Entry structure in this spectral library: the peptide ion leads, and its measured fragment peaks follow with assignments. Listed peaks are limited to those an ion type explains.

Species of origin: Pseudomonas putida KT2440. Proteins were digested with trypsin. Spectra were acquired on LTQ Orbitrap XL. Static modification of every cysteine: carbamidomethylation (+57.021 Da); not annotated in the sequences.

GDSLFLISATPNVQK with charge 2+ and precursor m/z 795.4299
120.081 ... 21 = Imm-F
129.103 ... 12 = y1-H2O
147.112 ... 7 = y1
233.163 ... 3 = LF-CO internal
260.087 ... 19 = b3
261.158 ... 13 = LF internal
275.172 ... 6 = y2
311.173 ... 7 = PNV internal
330.182 ... 4 = SLF-H2O internal
348.191 ... 13 = SLF internal
355.161 ... 14 = b4-H2O
373.176 ... 3 = b4
374.240 ... 3 = y3
520.242 ... 7 = b5
585.333 ... 75 = y5
615.312 ... 3 = b6-H2O
633.320 ... 14 = b6
686.383 ... 28 = y6
757.419 ... 24 = y7
844.450 ... 100 = y8
957.534 ... 55 = y9
1070.621 ... 38 = y10
1217.697 ... 18 = y11
Probability correct: 99%

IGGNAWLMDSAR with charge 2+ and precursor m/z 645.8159
143.118 ... 38 = a2
171.113 ... 39 = b2
175.118 ... 31 = y1
228.134 ... 22 = b3
229.092 ... 10 = GGN internal
300.129 ... 28 = GGNA internal
333.187 ... 30 = y3
396.186 ... 9 = b5-NH3
448.213 ... 10 = y4
579.255 ... 56 = y5
637.302 ... 5 = prec-NH3^2+
692.339 ... 100 = y6
878.416 ... 90 = y7
949.453 ... 30 = y8
1177.540 ... 33 = y11
Probability correct: 99%

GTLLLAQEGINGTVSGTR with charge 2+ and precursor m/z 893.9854
227.175 ... 5 = LL internal
254.149 ... 59 = b3-H2O
272.161 ... 32 = b3
385.243 ... 36 = b4
420.220 ... 19 = y4
551.356 ... 10 = b6-H2O
677.357 ... 18 = y7
791.401 ... 41 = y8
904.475 ... 5 = y9
961.501 ... 92 = y10
1090.544 ... 60 = y11
1218.608 ... 76 = y12
1289.637 ... 100 = y13
1402.713 ... 40 = y14
Probability correct: 99%